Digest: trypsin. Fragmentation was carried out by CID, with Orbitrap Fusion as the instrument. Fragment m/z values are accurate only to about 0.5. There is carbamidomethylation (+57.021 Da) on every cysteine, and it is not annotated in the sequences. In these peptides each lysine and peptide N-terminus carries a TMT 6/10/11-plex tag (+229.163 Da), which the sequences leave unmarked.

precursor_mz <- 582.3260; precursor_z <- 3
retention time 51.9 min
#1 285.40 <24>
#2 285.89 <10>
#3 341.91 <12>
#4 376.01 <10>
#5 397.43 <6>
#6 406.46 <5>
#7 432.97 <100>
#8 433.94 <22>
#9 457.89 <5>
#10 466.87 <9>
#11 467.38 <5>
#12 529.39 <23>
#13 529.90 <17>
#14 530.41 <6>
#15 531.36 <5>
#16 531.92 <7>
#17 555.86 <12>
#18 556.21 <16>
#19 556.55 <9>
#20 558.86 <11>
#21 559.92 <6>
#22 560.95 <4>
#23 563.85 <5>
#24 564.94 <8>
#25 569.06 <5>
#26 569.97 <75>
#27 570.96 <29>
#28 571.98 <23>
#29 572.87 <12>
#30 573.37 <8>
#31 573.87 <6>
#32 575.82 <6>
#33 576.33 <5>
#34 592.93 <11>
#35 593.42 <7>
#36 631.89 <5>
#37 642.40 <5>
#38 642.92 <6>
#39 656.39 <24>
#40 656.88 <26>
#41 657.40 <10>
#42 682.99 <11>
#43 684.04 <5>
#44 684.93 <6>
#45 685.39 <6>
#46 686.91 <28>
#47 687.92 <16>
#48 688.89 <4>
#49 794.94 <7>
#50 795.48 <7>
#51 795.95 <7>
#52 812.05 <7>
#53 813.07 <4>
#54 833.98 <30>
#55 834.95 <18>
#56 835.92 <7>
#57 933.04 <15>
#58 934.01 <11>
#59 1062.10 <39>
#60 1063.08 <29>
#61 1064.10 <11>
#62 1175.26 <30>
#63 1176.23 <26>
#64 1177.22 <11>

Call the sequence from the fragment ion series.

From precursor m/z 582.3260 and charge 3+, the neutral mass comes to 1743.956 Da.

y ladder, read from the C-terminal end, beginning with water plus a proton (19.018):
y1 376.01: +356.99 = K(+229.16)
y2 432.97: +56.96 = G
y3 569.97: +137.00 = H
y4 682.99: +113.02 = L/I
y5 812.05: +129.06 = E
Last y ion to MH+: 932.91 = a gap of unknown composition

b ions, from the N-terminus, starting at a proton (1.007):
b ion 686.91: +685.90 = a mass that would fit K(+229.16) + V, after taking off the terminal +229.16
b ion 833.98: +147.07 = F
b ion 933.04: +99.06 = V
b ion 1062.10: +129.06 = E
b ion 1175.26: +113.16 = L/I
Last b -> MH+ - H2O (whole peptide): 551.69 = a gap of unknown composition

That gives <gap 685.90>FVELHGK; these steps do not settle the rest. L stands for leucine or isoleucine, which have the same mass.

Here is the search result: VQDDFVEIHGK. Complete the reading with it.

685.90 Da is (+229.16)-VQDD, whose residues add up to 686.344.
The peptide's calculated mass is 1743.956 Da.

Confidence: 99%
Matched peaks:
- y(1), 376.01
- y(2), 432.97
- y(3), 569.97
- y(3)^2+, 285.40
- y(4), 682.99
- y(4)^2+, 341.91
- y(5), 812.05
- y(5)^2+, 406.46
- y(7)^2+, 529.39
- b(4), 686.91
- b(5), 833.98
- b(6), 933.04
- b(7), 1062.10
- b(8), 1175.26
- b(9)^2+, 656.88
- b(10)^2+, 684.93
- y(5)-H2O^2+, 397.43
- b(6)-H2O^2+, 457.89
- y(2) M+1, 433.94
- y(3) M+1, 570.96
- y(4) M+1, 684.04
- b(4) M+1, 687.92
- y(5) M+1, 813.07
- b(5) M+1, 834.95
- b(6) M+1, 934.01
- b(7) M+1, 1063.08
- b(8) M+1, 1176.23